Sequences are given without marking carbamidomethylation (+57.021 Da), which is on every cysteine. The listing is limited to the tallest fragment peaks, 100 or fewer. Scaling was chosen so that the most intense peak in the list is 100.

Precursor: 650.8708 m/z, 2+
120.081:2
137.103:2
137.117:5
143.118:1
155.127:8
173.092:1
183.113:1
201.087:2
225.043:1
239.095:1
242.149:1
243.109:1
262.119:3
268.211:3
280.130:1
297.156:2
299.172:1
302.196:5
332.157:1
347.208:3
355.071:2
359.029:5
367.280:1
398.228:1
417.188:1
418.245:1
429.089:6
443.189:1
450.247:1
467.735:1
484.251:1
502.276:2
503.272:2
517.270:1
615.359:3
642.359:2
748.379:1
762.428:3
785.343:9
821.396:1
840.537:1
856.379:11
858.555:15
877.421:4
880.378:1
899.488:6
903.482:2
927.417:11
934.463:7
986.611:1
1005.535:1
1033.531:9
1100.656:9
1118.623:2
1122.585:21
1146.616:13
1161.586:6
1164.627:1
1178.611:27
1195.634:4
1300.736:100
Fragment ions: 137.12 (y1-H2O); 155.13 (y1); 173.09 (a2); 201.09 (b2); 268.21 (y2); 367.28 (y3); 443.19 (b4); 467.74 (b8 2+); 517.27 (b9 2+); 615.36 (y10 2+); 642.36 (prec-NH3 2+); 840.54 (y7-H2O); 858.56 (y7); 934.46 (b8); 986.61 (y8); 1005.54 (a9); 1033.53 (b9); 1100.66 (y9); 1118.62 (a10); 1146.62 (b10); 1300.74 (prec)
Hits: {"AENQPIR(+10.01)DVLK(+8.01)": "99%"}
Monoisotopic mass: 1299.7266 Da; Protein's organism: Homo sapiens

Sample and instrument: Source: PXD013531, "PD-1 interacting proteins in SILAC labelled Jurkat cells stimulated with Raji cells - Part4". Biological source: Homo sapiens. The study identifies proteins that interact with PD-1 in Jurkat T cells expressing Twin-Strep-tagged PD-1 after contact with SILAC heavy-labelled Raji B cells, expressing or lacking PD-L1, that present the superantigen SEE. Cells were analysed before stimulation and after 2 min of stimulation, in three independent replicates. Sample conditions: strain: Jurkat T cells with heavy-labelled Raji B cells; material: PD-1-OST affinity-purified complexes from cell lysate; extract: Strep-Tactin affinity purification. The proteins were cleaved with trypsin. Instrument used: Orbitrap Fusion Lumos. The software merged each recognised isotope cluster into one peak at charge 1.